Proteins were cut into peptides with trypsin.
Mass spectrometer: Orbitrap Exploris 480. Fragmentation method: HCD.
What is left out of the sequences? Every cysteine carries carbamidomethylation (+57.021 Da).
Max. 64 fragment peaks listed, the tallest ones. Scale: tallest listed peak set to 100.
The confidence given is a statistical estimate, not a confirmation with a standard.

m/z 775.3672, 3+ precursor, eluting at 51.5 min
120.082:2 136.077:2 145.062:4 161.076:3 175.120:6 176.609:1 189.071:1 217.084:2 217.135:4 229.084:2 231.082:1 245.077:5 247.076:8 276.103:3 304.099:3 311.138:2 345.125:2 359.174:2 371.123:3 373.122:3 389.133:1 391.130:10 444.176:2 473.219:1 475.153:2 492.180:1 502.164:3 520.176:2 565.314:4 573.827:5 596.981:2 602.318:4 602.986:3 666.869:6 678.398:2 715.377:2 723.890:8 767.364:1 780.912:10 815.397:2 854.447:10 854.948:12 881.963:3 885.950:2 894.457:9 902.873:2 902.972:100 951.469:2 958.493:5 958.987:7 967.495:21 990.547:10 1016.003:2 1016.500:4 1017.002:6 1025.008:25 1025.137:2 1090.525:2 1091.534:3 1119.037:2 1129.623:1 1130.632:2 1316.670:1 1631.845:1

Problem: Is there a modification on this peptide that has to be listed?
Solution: No modification to report.

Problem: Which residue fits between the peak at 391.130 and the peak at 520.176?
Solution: Subtraction gives 129.046, which matches the residue mass of glutamate (E) (129.043).

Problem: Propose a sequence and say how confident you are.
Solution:
1. SGMDEPFNNWRPNTLYLNR, very strong, 99%

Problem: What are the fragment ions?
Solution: 120.082 (immonium F), 136.077 (immonium Y), 145.062 (b2), 161.076 (int. GM-CO), 175.120 (y1), 189.071 (int. GM), 217.084 (int. DE-CO), 245.077 (int. DE), 247.076 (int. MD), 276.103 (b3), 304.099 (int. GMD), 359.174 (int. PFN), 373.122 (b4-H2O), 391.130 (b4), 473.219 (int. PFNN), 492.180 (a5), 502.164 (b5-H2O), 520.176 (b5), 565.314 (y4), 573.827 (y9 2+), 666.869 (y10 2+), 678.398 (y5), 715.377 (y11-NH3 2+), 723.890 (y11 2+), 780.912 (y12 2+), 815.397 (int. PFNNWR), 854.447 (y13 2+), 854.948 (y13 2+ 13C), 894.457 (y14-NH3 2+), 902.972 (y14 2+), 958.493 (y15-H2O 2+), 958.987 (y15-NH3 2+), 967.495 (y15 2+), 990.547 (y8), 1016.003 (y16-H2O 2+), 1016.500 (y16-NH3 2+), 1017.002 (y16-NH3 2+ 13C), 1025.008 (y16 2+), 1090.525 (y17 2+), 1119.037 (y18 2+), 1129.623 (y9-NH3)

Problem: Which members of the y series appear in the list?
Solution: y1, y4, y5, y8, y9, y10, y11, y12, y13, y14, y15, y16, y17 and y18.

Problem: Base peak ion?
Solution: m/z 902.972 represents y14 2+, namely the last 14 residues (PFNNWRPNTLYLNR), charge 2+.